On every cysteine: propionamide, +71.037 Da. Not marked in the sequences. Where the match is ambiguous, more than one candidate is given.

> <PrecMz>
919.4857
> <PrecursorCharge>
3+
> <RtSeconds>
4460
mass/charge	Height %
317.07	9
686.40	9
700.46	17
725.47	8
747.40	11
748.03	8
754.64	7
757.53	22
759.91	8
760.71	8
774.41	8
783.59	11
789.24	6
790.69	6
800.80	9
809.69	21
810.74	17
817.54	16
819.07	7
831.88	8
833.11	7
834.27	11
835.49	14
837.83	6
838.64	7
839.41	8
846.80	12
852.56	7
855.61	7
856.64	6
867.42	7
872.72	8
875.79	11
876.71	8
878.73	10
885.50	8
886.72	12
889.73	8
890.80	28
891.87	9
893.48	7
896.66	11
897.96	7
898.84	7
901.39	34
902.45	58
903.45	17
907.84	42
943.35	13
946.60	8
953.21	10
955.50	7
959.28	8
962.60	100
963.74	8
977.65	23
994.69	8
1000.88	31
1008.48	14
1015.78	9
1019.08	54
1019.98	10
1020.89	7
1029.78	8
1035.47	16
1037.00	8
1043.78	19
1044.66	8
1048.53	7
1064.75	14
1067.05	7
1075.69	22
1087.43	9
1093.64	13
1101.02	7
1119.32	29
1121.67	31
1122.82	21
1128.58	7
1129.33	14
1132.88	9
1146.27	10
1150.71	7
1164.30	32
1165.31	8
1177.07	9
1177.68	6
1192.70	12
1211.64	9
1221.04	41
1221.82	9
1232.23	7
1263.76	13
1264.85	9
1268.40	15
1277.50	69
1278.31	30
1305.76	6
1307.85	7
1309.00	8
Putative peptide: LILHFPEDNAIWSVGSGYGGNVLLGK, 99%
Formula: C128H194N32O36; Monoisotopic mass: 2755.4334 Da; Mass error: +0.7 ppm; Measured neutral mass: 2755.435 Da; Residues whose order the peaks leave open: L1-F5, P6-D8, N9-A10, S13-V14, G17-Y18, G20-V22
Peak labels:
700.46 y7+
757.53 y8+ +G
977.65 y10+ +GY
1064.75 y11+ +S
1121.67 y12+ +G
1307.85 y14+ +SV
747.40 y15++ +W
896.66 y18++ +NAI
1067.05 y21++ +PED
1150.71 b10+
1263.76 b11+ +I
725.47 b12++ +W
890.80 b16++
1000.88 b18++ +GY
1164.30 b22++
1221.04 b23++ +L
1277.50 b24++ +L
1305.76 b25++ +G
759.91 b13-H2O++
1211.64 b23-H2O++
1268.40 b24-H2O++
1122.82 y12+ iso1
1264.85 b11+ iso1

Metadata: Sample details: run type: fraction series; organism: Methanosaeta and Candidatus Velamenicoccus archaeovorus (enrichment culture); material: cells; medium: methanogenic medium with limonene as carbon source; extract: 10 000 S pellet (10kS cells); fraction: gel slice 02. Digestion: trypsin. Data were collected with CID fragmentation on LTQ Orbitrap Velos. Fragment tolerance: 0.5 m/z.